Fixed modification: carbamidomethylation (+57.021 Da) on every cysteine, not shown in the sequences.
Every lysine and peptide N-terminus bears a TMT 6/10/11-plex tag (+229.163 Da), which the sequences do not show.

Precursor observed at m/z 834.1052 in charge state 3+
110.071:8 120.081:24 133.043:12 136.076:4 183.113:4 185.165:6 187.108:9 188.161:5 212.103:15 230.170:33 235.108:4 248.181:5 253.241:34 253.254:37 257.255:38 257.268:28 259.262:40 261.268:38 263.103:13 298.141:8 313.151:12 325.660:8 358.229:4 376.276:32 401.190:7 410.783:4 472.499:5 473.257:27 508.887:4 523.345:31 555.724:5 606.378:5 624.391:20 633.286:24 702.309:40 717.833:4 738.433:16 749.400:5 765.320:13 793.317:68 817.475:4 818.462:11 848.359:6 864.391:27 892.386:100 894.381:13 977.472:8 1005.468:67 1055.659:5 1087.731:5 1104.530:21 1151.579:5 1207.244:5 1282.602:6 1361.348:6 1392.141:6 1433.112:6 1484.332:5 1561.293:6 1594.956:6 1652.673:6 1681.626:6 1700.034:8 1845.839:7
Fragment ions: 376.276 (y(1)); 523.345 (y(2)); 624.391 (y(3)); 738.433 (y(4)); 358.229 (b(2)); 473.257 (b(3)); 633.286 (b(4)); 793.317 (b(5)); 892.386 (b(6)); 1005.468 (b(7)); 1104.530 (b(8)); 606.378 (y(3)-H2O); 817.475 (y(5)-H2O); 818.462 (y(5)-NH3); 765.320 (a(5)); 864.391 (a(6)); 977.472 (a(7)); 212.103 (internal-PN); 235.108 (internal-FD-CO); 263.103 (internal-FD); 313.151 (internal-PNT); 120.081 (Imm-F); 133.043 (Imm-C(cam)); 230.170 (cleaved tag)
Candidate sequences: {"GADCCVLVFDVTVPNTFK": 0.99}
Molecular formula: C106[13C]8H180N24[15N]2O32S2; Mass error: +1.2 ppm; Bond coverage: 11 of 17; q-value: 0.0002; Source protein: Ras-related protein Rab-7A (MGAL_10B050354, A0A8B6GX49); Position in protein: 80-97; Organism: Mytilus galloprovincialis

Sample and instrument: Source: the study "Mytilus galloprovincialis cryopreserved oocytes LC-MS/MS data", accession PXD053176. Origin (species): Mytilus galloprovincialis. The proteins underwent trypsin digestion. Instrument for these spectra: LTQ Orbitrap Elite.